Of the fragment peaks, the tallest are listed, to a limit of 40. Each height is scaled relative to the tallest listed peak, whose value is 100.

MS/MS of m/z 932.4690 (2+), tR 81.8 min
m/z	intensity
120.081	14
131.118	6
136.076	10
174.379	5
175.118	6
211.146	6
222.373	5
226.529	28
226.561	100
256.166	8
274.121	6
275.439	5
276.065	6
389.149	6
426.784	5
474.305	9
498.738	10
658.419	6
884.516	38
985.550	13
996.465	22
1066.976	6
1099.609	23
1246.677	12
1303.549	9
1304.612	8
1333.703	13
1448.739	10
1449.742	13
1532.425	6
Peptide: AALC(+57.02)DSFNTPEALSVLR
P(correct): 0.99
Modified residues: carbamidomethylation on C4 | Elemental formula: C80H130N22O27S | Monoisotopic mass: 1862.9196 Da | Precursor mass error: +2.0 ppm | Explained intensity: 41% | Bonds covered: 10 of 16 | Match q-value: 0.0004 | Observed mass: 1862.923 Da | Stretches of unproven order: A1-L3, P10-E11, A12-L13, S14-L16
Peak identities:
* 120.081 = F immonium
* 175.118 = y1
* 256.166 = b3
* 389.149 = int. LC(+57.02)D
* 474.305 = y4
* 658.419 = y6
* 884.516 = y8
* 985.550 = y9
* 1099.609 = y10
* 1246.677 = y11
* 1333.703 = y12
* 1448.739 = y13
* 1449.742 = y13+i

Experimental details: The biological material was derived from Fomitopsis pinicola. The proteins had been digested by trypsin. The instrument was Orbitrap Exploris 480.